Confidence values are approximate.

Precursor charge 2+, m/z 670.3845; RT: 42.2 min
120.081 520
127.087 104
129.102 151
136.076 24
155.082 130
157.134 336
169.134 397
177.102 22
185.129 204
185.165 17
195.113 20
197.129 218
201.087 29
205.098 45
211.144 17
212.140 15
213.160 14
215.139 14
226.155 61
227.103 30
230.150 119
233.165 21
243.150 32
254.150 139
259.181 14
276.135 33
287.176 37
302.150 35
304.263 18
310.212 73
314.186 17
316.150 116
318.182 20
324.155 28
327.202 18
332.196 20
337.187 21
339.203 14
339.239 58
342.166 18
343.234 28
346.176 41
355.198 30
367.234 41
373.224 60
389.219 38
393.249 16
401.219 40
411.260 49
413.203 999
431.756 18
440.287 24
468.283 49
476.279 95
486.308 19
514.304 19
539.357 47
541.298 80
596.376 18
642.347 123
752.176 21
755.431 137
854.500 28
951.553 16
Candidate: ALFGPVITKPPEA
Certainty: 99%
Precursor error: -0.2 ppm; Matched intensity: 86%; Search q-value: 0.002; Cleavage: one end was not made by the enzyme
Annotation:
413.203 → y4+
120.081 → F immonium
169.134 → internal PV-CO
157.134 → a2+
197.129 → internal PV
185.129 → b2+
254.150 → internal GPV
755.431 → y7+
155.082 → internal GP
642.347 → y6+
230.150 → internal TK
316.150 → y3+
127.087 → internal GP-CO
476.279 → y9++
541.298 → y5+
310.212 → internal PVI
226.155 → internal KP
411.260 → internal PVIT
539.357 → internal PVITK
205.098 → internal FG
367.234 → internal GPVI
401.219 → internal FGPV
389.219 → b4+
302.150 → internal FGP
227.103 → internal PE
201.087 → y2-H2O+
324.155 → internal PPE
343.234 → internal ITK
854.500 → y8+
440.287 → internal ITKP
177.102 → internal FG-CO
332.196 → b3+
318.182 → internal LFG
195.113 → internal PP
327.202 → internal TKP
185.165 → internal VI-CO
314.186 → b3-H2O+
951.553 → y9+
212.140 → internal TK-H2O
215.139 → internal IT
213.160 → internal VI

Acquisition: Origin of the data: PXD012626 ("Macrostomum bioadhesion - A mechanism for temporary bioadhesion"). The sample analysed here came from Macrostomum lignano. Enzyme: trypsin. MS instrument: Q Exactive | fragmentation: HCD.